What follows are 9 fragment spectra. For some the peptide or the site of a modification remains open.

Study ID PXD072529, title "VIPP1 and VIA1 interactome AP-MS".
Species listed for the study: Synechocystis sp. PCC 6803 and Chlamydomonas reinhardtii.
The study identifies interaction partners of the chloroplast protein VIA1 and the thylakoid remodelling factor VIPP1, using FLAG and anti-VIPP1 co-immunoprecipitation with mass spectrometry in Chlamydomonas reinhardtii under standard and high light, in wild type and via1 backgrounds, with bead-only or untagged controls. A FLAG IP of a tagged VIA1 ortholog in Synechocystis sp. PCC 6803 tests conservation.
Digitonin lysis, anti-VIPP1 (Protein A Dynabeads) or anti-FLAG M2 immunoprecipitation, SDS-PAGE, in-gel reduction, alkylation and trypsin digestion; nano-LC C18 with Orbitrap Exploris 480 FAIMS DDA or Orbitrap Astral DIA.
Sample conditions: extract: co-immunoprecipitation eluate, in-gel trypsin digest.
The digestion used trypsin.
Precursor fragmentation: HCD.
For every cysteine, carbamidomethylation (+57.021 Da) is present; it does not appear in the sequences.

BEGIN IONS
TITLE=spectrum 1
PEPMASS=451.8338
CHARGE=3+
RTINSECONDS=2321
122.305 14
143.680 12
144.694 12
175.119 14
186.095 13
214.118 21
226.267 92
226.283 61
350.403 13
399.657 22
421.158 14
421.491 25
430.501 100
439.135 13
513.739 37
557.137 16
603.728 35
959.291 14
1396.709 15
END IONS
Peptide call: unassigned
Measured neutral mass: 1352.480 Da

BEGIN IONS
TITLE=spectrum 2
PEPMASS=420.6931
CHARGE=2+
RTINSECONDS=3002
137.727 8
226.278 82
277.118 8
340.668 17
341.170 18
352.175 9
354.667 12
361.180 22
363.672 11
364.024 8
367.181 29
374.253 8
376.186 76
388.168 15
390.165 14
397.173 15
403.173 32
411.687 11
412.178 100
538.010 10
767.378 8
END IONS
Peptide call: none found
Measured neutral mass: 839.372 Da

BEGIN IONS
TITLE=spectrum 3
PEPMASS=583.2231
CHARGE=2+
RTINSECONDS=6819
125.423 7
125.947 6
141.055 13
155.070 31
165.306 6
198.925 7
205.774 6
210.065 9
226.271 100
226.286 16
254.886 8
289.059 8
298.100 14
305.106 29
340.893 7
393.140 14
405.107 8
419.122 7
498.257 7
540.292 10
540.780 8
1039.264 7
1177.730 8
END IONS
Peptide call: no confident match
Measured neutral mass: 1164.432 Da

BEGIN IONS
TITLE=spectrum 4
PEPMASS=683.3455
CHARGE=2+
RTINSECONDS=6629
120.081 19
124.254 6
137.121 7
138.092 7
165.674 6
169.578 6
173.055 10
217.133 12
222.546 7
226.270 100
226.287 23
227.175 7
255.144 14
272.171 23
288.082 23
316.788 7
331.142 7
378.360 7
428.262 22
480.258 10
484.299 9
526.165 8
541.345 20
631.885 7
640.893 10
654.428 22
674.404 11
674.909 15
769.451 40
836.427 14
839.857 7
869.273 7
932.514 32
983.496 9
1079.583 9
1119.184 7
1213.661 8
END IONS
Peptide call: no peptide assigned
Measured neutral mass: 1364.676 Da

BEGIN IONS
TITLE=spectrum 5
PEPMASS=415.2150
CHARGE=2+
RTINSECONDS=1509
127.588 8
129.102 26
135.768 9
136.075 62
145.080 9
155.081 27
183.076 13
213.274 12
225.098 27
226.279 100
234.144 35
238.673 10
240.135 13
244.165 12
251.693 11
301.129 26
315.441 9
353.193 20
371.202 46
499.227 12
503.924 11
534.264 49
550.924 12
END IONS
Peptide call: unassigned
Measured neutral mass: 828.415 Da

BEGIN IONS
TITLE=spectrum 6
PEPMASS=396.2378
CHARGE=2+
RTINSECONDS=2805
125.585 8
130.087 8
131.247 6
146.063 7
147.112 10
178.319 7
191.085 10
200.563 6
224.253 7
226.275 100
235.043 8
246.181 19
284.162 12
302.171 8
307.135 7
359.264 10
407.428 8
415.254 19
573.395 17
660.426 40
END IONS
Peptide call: MSTLLVK - 95%
Modified residues: none | Measured neutral mass: 790.461 Da
Identified fragments:
y1	147.11
y2	246.18
y3	359.26
y5	573.40
y6	660.43
y1-NH3	130.09
a2	191.09
internal-STL-H2O	284.16
internal-STL	302.17
internal-STLL	415.25

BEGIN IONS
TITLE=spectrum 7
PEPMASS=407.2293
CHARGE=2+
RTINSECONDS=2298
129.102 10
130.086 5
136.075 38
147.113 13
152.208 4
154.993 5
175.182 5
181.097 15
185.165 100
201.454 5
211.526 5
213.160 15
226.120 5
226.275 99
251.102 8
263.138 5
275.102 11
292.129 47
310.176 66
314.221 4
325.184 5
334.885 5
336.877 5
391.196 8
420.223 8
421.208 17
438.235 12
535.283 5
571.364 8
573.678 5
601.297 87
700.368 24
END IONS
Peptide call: not identified
Measured neutral mass: 812.444 Da

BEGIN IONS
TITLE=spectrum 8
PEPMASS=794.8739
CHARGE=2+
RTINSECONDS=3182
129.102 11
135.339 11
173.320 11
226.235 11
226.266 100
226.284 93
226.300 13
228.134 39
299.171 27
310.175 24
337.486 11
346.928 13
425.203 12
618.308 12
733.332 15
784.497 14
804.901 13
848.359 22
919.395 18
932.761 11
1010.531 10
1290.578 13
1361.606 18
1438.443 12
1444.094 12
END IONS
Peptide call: unknown
Measured neutral mass: 1587.733 Da

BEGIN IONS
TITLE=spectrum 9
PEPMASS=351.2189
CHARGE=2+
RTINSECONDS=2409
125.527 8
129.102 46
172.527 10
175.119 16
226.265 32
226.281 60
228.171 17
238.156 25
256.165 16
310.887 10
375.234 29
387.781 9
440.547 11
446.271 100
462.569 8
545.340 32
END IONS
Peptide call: GVVASLR - 35% / GVVATVR - 30%
The evidence is split between these peptides.
Measured neutral mass: 700.423 Da
Identified fragments for the first candidate:
y1	175.12
y3	375.23
y4	446.27
y5	545.34
b3	256.17
b3-H2O	238.16
a2	129.10
a3	228.17